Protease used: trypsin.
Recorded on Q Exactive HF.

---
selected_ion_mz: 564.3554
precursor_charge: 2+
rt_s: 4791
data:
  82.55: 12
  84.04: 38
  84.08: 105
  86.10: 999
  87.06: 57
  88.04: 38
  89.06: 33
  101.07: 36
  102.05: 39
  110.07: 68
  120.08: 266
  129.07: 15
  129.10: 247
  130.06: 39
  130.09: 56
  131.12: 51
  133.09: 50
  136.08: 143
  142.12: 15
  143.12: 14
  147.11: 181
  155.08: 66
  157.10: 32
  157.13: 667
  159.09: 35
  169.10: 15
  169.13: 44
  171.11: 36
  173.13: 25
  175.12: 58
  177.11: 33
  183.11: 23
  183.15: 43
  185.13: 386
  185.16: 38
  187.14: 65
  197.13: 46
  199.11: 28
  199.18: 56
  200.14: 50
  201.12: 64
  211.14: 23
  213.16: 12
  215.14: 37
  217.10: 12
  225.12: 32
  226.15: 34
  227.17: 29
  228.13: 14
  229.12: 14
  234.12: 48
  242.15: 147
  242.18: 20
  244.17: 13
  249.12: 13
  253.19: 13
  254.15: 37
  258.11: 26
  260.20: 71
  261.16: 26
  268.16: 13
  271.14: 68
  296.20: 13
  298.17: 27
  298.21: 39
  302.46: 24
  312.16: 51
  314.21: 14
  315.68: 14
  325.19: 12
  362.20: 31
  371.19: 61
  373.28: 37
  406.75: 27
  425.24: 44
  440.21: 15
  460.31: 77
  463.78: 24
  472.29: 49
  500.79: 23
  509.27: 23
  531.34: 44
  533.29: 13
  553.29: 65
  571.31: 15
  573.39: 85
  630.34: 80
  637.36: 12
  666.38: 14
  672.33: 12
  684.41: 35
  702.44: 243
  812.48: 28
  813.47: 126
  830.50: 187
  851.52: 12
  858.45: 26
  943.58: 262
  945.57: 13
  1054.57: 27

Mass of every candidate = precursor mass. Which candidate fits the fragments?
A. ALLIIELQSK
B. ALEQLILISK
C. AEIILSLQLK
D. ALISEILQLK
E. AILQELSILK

It is E, AILQELSILK. Matched fragment ions of the b and y series: 7 for A, 6 for B, 2 for C, 7 for D and 11 for E.

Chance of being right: 99%
Matched peaks:
mz,ion
86.10,imm(L/I)
157.13,a2
185.13,b2
943.58,y8
129.10,y1-H2O
702.44,y6
830.50,y7
147.11,y1
242.15,internal LQ
813.47,y7-NH3
84.08,imm(K-NH3)
573.39,y5
460.31,y4
260.20,y2
201.12,internal LS
371.19,internal LQE
199.18,internal IL-CO
130.09,y1-NH3
472.29,y8^2
102.05,imm(E)
298.21,b3
84.04,imm(E-H2O)
373.28,y3
101.07,imm(Q)
227.17,internal IL
406.75,y7-H2O^2
258.11,internal QE
173.13,internal LS-CO
463.78,y8-NH3^2
183.11,internal LS-H2O
314.21,internal LSI
296.20,internal LSI-H2O